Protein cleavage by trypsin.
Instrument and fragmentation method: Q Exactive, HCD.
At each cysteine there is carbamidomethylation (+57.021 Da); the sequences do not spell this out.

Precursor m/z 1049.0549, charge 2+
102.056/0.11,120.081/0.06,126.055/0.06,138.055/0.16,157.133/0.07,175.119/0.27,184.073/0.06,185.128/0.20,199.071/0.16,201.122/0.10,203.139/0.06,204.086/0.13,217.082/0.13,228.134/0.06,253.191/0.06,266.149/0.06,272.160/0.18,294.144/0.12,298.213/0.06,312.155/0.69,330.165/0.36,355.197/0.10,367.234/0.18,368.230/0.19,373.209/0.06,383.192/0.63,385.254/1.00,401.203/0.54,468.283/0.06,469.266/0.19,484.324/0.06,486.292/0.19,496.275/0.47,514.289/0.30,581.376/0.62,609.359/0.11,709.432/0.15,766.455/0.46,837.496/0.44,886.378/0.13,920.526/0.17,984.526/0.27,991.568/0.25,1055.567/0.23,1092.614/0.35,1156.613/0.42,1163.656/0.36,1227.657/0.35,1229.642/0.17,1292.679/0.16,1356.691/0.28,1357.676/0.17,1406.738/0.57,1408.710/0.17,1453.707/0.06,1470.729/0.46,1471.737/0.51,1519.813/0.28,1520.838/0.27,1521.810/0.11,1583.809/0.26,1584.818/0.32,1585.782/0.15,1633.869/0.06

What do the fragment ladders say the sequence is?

The neutral mass is 2096.095 Da for the 2+ precursor at m/z 1049.0549.

We read the y series from the C-terminus, starting from water plus a proton (19.018):
y1 175.119: +156.101 = R
y3 385.254: +210.135 = a gap (could be L/I + P, in either order)
y4 484.324: +99.070 = V
y5 581.376: +97.052 = P
y? 709.432: +128.056 = a gap (could be Q, or A + G, in either order)
y? 766.455: +57.023 = G
y? 837.496: +71.041 = A
y? 984.526: +147.030 = M(+15.99)
y? 1055.567: +71.041 = A
y? 1156.613: +101.046 = T
y? 1227.657: +71.044 = A
y? 1356.691: +129.034 = E
y? 1470.729: +114.038 = N
y? 1583.809: +113.080 = L/I
From the last y ion up to MH+: 513.29 = an unassigned stretch

b series, reading in from the N-terminus, initial value a proton (1.007):
b2 217.082: +216.075 = a gap (could be D + T, or E + S, in either order)
b3 330.165: +113.083 = L/I
b4 401.203: +71.038 = A
b5 514.289: +113.086 = L/I

Partial sequence: (216.075 Da)LALLNEATAM[Oxidation]AG(128.056 Da)PV(210.135 Da)R. Each L may be isoleucine.

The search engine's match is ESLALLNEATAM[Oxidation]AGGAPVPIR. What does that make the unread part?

216.075 Da is ES, whose residues add up to 216.075.
128.056 Da is GA, whose residues add up to 128.059.
210.135 Da is PI, whose residues add up to 210.137.
Its calculated mass is 2096.094 Da, and the precursor gives 2096.095.

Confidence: 99%
Annotation:
* 385.25 = y3
* 312.16 = b3-H2O
* 383.19 = b4-H2O
* 581.38 = y5
* 1406.74 = y15-CH4SO
* 401.20 = b4
* 1471.74 = y15 M+1
* 496.28 = b5-H2O
* 1470.73 = y15
* 766.46 = y8
* 837.50 = y9
* 1156.61 = y12
* 330.17 = b3
* 1163.66 = y13-CH4SO
* 1092.61 = y12-CH4SO
* 1227.66 = y13
* 1584.82 = y16 M+1
* 514.29 = b5
* 1519.81 = y16-CH4SO
* 1356.69 = y14
* 984.53 = y10
* 175.12 = y1
* 1583.81 = y16
* 991.57 = y11-CH4SO
* 1055.57 = y11
* 185.13 = int(LA)
* 486.29 = a5
* 368.23 = y3-NH3
* 272.16 = int(SLA)
* 920.53 = y10-CH4SO
* 199.07 = b2-H2O
* 709.43 = y7
* 217.08 = b2
* 609.36 = b6-H2O
* 102.06 = a1
* 201.12 = int(SL)
* 157.13 = int(LA-CO)
* 1453.71 = y15-NH3
* 373.21 = a4
* 484.32 = y4
* 228.13 = int(LN)
* 298.21 = int(LAL)